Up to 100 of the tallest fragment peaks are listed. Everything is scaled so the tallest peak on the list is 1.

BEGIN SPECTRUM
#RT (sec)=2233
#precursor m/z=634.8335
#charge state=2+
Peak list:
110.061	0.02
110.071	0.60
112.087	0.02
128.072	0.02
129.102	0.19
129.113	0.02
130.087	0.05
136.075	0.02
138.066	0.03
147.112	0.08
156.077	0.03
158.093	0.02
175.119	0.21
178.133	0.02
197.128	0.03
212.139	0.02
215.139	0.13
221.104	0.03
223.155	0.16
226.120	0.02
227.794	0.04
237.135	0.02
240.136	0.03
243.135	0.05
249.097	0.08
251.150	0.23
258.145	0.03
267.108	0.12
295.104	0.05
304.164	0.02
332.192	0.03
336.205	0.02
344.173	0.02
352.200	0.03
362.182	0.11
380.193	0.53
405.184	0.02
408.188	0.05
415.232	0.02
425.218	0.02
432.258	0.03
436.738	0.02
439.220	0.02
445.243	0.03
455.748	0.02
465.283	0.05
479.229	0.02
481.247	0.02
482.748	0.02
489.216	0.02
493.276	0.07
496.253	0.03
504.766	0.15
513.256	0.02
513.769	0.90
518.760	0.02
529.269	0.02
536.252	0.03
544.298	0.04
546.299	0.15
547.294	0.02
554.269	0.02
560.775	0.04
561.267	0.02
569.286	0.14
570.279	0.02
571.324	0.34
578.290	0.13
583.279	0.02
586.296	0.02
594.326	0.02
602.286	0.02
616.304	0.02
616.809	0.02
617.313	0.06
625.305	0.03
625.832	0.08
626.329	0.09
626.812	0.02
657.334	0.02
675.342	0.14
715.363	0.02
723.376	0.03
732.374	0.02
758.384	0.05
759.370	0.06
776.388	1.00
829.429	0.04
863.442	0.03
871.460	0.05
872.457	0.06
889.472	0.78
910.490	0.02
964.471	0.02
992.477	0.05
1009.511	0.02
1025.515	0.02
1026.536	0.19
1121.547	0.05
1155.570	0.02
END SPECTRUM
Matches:
1. LEHLTENKER (prob. 99%)
Precursor mass error: +0.3 ppm
Share of listed intensity explained: 77%
Bonds covered: 9 of 9
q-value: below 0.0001
Organism: Mus musculus
Order not shown by the fragments: none
Matched peaks:
110.071  imm H
112.087  imm R-NH3
129.113  imm R
158.093  y1-NH3
175.119  y1
215.139  a2
223.155  internal HL-CO
240.136  internal KE-H2O
243.135  b2
249.097  internal EH-H2O
251.150  internal HL
258.145  internal KE
267.108  internal EH
304.164  y2
352.200  a3
362.182  b6²⁺
380.193  b3
415.232  y3-NH3
432.258  y3
445.243  y7²⁺
465.283  a4
493.276  b4
504.766  y8-H2O²⁺
513.769  y8²⁺
529.269  y4-NH3
546.299  y4
569.286  y9-H2O²⁺
578.290  y9²⁺
594.326  b5
625.832  prec-H2O²⁺
626.329  prec-NH3²⁺
657.334  y5-H2O
675.342  y5
723.376  b6
758.384  y6-H2O
759.370  y6-NH3
776.388  y6
871.460  y7-H2O
872.457  y7-NH3
889.472  y7
1009.511  y8-NH3
1026.536  y8
1155.570  y9

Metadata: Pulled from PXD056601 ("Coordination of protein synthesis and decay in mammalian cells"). Taxon: Mus musculus. Digested with trypsin. Instrument: Orbitrap Exploris 480; fragmentation: HCD.